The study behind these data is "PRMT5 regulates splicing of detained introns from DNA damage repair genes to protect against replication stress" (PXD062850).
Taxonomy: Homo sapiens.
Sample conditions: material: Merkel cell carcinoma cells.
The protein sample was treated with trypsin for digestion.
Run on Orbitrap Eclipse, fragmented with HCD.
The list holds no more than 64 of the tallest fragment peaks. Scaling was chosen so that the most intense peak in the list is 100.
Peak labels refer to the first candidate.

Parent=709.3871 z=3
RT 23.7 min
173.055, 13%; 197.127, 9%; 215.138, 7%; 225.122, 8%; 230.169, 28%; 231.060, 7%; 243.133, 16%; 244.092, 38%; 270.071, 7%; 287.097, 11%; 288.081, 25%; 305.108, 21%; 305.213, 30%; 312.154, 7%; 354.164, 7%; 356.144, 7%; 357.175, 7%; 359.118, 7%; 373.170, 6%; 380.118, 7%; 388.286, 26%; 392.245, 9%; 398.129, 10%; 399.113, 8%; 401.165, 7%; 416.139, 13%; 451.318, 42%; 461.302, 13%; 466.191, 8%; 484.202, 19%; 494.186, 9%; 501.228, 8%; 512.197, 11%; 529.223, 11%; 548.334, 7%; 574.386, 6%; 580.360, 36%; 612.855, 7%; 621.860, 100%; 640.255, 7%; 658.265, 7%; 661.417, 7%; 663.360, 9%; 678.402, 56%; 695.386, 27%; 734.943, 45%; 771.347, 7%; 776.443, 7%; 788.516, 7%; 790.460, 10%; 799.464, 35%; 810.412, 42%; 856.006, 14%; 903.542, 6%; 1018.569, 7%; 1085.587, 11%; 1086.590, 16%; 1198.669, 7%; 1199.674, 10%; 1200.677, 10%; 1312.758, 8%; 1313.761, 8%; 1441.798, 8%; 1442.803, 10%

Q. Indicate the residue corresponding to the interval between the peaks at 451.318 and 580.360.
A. The spacing comes out at 129.042. That corresponds to glutamate (E), residue mass 129.043.

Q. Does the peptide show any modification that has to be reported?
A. Affirmative: a TMTpro tag on K9 and a TMTpro tag on K13.

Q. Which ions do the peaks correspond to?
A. 451.318 is y1 +K[+304.2071] | 580.360 is y2 +E | 695.386 is y3 +D | 810.412 is y4 +D | 621.860 is y5 2+ +K[+304.2071] | 678.402 is y6 2+ +I | 734.943 is y7 2+ +L | 799.464 is y8 2+ +E | 856.006 is y9 2+ +L | 173.055 is b2 +GD | 288.081 is b3 +D | 416.139 is b4 +Q | 529.223 is b5 +L | 658.265 is b6 +E | 771.347 is b7 +L | 612.855 is y5-H2O 2+ | 790.460 is y8-H2O 2+ | 270.071 is b3-H2O | 398.129 is b4-H2O | 399.113 is b4-NH3 | 512.197 is b5-NH3 | 640.255 is b6-H2O | 501.228 is a5 | 215.138 is int. LE-CO | 225.122 is int. LE-H2O | 231.060 is int. DD | 243.133 is int. LE | 244.092 is int. DQ | 357.175 is int. DQL | 359.118 is int. DDQ | 548.334 is int. K[+304.2071]D | 661.417 is int. IK[+304.2071]D | 663.360 is int. K[+304.2071]DD | 776.443 is int. IK[+304.2071]DD | 788.516 is int. ELIK[+304.2071] | 305.213 is cleaved tag

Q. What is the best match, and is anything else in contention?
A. GDDQLELIK[+304.2071]DDEK[+304.2071]
Confidence: 99%
Other candidates: none found

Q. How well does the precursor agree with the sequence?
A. The error is -0.2 ppm relative to the theoretical m/z of 709.3873.